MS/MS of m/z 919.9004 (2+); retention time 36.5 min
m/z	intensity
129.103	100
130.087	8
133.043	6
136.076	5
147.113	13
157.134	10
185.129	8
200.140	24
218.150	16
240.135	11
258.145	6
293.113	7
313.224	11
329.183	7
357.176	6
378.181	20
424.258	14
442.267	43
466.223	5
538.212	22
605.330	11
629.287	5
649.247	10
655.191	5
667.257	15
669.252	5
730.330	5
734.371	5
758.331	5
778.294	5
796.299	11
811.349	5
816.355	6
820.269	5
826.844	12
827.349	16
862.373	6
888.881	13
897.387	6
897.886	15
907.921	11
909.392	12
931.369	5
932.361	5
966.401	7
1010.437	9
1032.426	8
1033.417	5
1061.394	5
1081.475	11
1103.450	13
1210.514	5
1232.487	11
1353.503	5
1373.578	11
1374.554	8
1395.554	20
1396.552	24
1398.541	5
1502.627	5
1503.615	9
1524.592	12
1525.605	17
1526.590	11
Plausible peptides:
- LAKEYEATLEEC(cam)C(cam)AK and an aluminium ion in place of three protons (+23.958 Da), position not fixed by the fragments, 90%
Protein: Albumin (ALB, P02769) | Location: 372-386 | Protein's organism: Bos taurus | Neutral mass: 1837.786 Da
Ion assignments:
- 129.103: y1-H2O
- 130.087: y1-NH3
- 133.043: Imm-C(cam)
- 136.076: Imm-Y
- 147.113: y1
- 157.134: a2
- 185.129: b2
- 200.140: y2-H2O
- 218.150: y2
- 313.224: b3
- 378.181: y3
- 466.223: b4
- 538.212: y4
- 629.287: b5
- 649.247: y5-H2O
- 667.257: y5
- 758.331: b6
- 778.294: y6-H2O
- 796.299: y6
- 811.349: b7-H2O
- 909.392: y7
- 1010.437: y8
- 1081.475: y9
- 1210.514: y10
- 1373.578: y11
- 1526.590: y12

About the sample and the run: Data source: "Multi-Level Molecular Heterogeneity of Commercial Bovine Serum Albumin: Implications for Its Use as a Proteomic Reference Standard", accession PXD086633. The specimen is from Bos taurus. Denatured in 6 M guanidine-HCl with DTT, alkylated with iodoacetamide, desalted, trypsin digested overnight (50:1), C18 desalted; 1 pmol analysed by nanoflow LC-MS/MS on a Q Exactive. Conditions of this sample: material: commercial serum albumin preparation; commercial source: Merck-Sigma; extract: reduced, carbamidomethylated, trypsin digest. Digest: trypsin. For these measurements the instrument was Q Exactive and fragmentation was done by HCD.